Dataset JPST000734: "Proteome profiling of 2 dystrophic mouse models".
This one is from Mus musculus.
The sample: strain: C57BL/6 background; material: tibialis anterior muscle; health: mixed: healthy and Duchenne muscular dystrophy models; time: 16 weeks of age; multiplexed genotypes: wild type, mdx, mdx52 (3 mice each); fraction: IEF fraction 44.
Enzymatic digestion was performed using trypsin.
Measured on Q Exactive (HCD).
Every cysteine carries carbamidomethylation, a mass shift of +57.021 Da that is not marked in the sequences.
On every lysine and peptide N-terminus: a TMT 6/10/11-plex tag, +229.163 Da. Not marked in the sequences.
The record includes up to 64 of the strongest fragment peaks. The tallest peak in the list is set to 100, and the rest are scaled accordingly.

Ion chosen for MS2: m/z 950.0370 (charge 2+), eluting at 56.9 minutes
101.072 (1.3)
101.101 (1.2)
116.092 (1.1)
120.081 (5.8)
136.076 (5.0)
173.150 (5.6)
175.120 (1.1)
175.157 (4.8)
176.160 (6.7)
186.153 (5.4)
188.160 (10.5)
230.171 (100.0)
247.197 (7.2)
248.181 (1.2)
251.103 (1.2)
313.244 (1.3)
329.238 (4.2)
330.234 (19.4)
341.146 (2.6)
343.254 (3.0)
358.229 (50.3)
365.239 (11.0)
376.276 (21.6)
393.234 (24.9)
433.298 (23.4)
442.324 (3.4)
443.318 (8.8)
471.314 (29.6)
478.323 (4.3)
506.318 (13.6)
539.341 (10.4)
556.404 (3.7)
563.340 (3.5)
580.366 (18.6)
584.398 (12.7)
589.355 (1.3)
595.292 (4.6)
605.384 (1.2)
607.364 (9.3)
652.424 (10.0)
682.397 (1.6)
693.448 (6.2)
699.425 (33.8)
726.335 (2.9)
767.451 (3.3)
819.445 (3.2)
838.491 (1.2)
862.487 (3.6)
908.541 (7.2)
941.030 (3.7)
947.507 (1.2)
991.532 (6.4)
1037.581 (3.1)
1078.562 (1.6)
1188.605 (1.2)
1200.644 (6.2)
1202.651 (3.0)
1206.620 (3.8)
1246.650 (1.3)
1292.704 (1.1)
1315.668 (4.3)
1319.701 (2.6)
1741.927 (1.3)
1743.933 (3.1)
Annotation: imm Q 101.072, imm F 120.081, imm Y 136.076, intact tag 230.171, a1 330.234, b1 358.229, y1 376.276, y2 433.298, a2 443.318, b2 471.314, a3 556.404, y3-NH3 563.340, y3 580.366, b3 584.398, b4-NH3 682.397, y4 693.448, b4 699.425, b5 862.487, y6 908.541, prec-H2O++ 941.030, b6 991.532, y7 1037.581, b7 1078.562, b8-H2O 1188.605, y8 1200.644, b8 1206.620, y9 1315.668, b9 1319.701
Putative peptide: QLIDYESQLFGK
Conf.: secure
Elemental formula: C82[13C]8H141N17[15N]2O25
Monoisotopic mass: 1898.0555 Da
Precursor error: +2.1 ppm
Share of listed intensity explained: 69%
Backbone bonds with an ion: 11 of 11
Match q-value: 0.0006
Taxon: Mus musculus
Observed mass: 1898.059 Da